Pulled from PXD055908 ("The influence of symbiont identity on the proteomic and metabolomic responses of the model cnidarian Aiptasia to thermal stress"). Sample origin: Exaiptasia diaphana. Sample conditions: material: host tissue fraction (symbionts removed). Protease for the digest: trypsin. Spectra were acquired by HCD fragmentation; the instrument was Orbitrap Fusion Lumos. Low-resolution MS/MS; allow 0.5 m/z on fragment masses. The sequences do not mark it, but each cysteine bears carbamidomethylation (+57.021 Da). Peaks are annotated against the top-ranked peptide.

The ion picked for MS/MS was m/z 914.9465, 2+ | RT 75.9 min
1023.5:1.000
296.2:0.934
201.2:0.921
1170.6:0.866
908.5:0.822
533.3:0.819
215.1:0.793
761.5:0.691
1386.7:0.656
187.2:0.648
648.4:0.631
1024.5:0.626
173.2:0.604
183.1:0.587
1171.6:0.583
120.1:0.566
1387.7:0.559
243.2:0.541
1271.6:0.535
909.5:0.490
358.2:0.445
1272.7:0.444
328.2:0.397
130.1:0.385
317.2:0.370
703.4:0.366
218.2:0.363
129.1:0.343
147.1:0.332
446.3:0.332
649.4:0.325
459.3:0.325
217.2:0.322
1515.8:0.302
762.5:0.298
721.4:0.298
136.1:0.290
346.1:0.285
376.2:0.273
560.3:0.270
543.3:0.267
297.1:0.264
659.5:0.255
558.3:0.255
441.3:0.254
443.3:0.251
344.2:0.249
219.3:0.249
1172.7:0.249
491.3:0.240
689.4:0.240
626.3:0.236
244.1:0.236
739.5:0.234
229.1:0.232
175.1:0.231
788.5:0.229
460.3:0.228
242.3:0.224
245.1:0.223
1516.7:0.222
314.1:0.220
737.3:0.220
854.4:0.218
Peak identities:
| m/z | ion |
|---|---|
| 147.1 | y1 |
| 218.2 | y2 |
| 317.2 | y3 |
| 446.3 | y4 |
| 533.3 | y5 |
| 648.4 | y6 |
| 761.5 | y7 |
| 908.5 | y8 |
| 1023.5 | y9 |
| 1170.6 | y10 |
| 1271.6 | y11 |
| 1386.7 | y12 |
| 1515.8 | y13 |
| 201.2 | b2 |
| 314.1 | b3 |
| 443.3 | b4 |
| 558.3 | b5 |
| 659.5 | b6 |
| 129.1 | y1-H2O |
| 183.1 | b2-H2O |
| 296.2 | b3-H2O |
| 788.5 | b7-H2O |
| 173.2 | a2 |
| 120.1 | immonium F |
| 649.4 | y6 isotope |
| 762.5 | y7 isotope |
| 909.5 | y8 isotope |
| 1024.5 | y9 isotope |
| 1171.6 | y10 isotope |
| 1272.7 | y11 isotope |
| 1387.7 | y12 isotope |
| 1516.7 | y13 isotope |
Possible sequences:
1. VTLEDTFDFLDSEVAK | 99%
Chemical formula: C82H125N17O30
Monoisotopic mass: 1827.8778 Da
Cleavages seen: 14 of 15
Order taken from the database: V1-T2